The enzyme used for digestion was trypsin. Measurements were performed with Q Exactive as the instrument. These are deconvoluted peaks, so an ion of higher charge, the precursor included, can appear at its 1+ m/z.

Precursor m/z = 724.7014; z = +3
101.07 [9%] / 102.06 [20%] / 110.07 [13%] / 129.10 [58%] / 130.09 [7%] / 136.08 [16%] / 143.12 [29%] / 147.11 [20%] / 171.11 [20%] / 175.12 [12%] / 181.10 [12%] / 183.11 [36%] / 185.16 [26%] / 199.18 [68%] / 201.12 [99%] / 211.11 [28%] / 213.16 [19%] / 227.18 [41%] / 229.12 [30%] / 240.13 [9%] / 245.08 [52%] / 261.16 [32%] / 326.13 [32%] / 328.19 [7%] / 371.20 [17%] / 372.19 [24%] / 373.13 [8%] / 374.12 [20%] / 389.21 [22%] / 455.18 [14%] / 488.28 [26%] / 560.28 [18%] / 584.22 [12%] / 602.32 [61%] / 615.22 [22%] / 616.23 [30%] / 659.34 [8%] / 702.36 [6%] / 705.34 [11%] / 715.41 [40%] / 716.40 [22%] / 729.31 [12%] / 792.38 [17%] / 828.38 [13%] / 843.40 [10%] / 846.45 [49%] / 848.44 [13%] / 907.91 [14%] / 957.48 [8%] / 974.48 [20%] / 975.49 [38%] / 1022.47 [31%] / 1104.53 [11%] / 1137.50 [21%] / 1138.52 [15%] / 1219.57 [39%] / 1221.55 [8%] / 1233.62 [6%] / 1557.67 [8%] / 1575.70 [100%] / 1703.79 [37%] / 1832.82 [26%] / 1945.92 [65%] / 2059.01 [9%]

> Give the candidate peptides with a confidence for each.
1) IIIEKPFGHDTESSNELSR (near certain, 99%)

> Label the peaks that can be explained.
immonium E: 102.06
immonium H: 110.07
y1: 175.12
a2: 199.18
b2: 227.18
y7: 792.38
y15-H2O²⁺: 843.40
y16-H2O²⁺: 907.91
y9: 1022.47
y10: 1137.50
y14: 1575.70
y15: 1703.79
y17: 1945.92
y18: 2059.01

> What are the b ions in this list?
b2.

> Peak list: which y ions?
y1, y7, y9, y10, y14, y15, y17 and y18.